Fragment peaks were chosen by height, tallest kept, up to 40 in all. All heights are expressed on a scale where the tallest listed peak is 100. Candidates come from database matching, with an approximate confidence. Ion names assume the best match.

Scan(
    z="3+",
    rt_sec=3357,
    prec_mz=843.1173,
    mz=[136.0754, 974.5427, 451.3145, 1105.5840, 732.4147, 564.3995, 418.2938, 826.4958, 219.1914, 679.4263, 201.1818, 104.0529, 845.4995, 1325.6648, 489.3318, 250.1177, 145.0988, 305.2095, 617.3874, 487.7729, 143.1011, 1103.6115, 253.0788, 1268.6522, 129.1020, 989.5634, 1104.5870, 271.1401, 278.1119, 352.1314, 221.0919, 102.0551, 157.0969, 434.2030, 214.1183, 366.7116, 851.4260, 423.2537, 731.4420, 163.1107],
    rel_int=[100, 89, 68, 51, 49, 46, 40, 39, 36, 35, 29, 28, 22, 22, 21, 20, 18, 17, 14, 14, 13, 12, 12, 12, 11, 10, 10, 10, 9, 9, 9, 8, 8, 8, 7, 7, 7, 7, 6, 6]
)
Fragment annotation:
| m/z | ion |
|---|---|
| 451.3145 | y1 +K[iTRAQ8plex] |
| 564.3995 | y2 +I |
| 679.4263 | y3 +D |
| 826.4958 | y4 +F |
| 989.5634 | y5 +Y |
| 1103.6115 | y6 +N |
| 418.2938 | b1 +[iTRAQ8plex]-L |
| 489.3318 | b2 +A |
| 617.3874 | b3 +Q |
| 732.4147 | b4 +D |
| 845.4995 | b5 +L |
| 974.5427 | b6 +E |
| 1105.5840 | b7 +M |
| 1268.6522 | b8 +Y |
| 1325.6648 | b9 +G |
| 129.1020 | GV-CO internal |
| 157.0969 | GV internal |
| 214.1183 | VN internal |
| 221.0919 | YG internal |
| 250.1177 | NY-CO internal |
| 271.1401 | GVN internal |
| 278.1119 | NY internal |
| 352.1314 | MYG internal |
| 434.2030 | YGVN internal |
| 102.0551 | Imm-E |
| 104.0529 | Imm-M |
| 136.0754 | Imm-Y |
| 305.2095 | tag ion |
Possible identities:
#1 [iTRAQ8plex]-LAQDLEMYGVNYFDIK[iTRAQ8plex]: 0.99
Modified residues: an iTRAQ 8-plex tag on the N-terminus and an iTRAQ 8-plex tag on K16
Chemical formula: C102[13C]14H179N25[15N]2O33S
Calculated mass: 2526.3290 Da
Mass error: +0.4 ppm
Intensity explained: 82%
Bond coverage: 15 of 15
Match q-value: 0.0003

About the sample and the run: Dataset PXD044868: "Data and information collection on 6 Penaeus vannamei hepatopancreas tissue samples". Sample organism: Penaeus vannamei. Sample details: material: hepatopancreas; treatment: white spot syndrome virus infection; time: 12 h post infection. The proteins were cleaved with trypsin. MS/MS acquired on Q Exactive HF.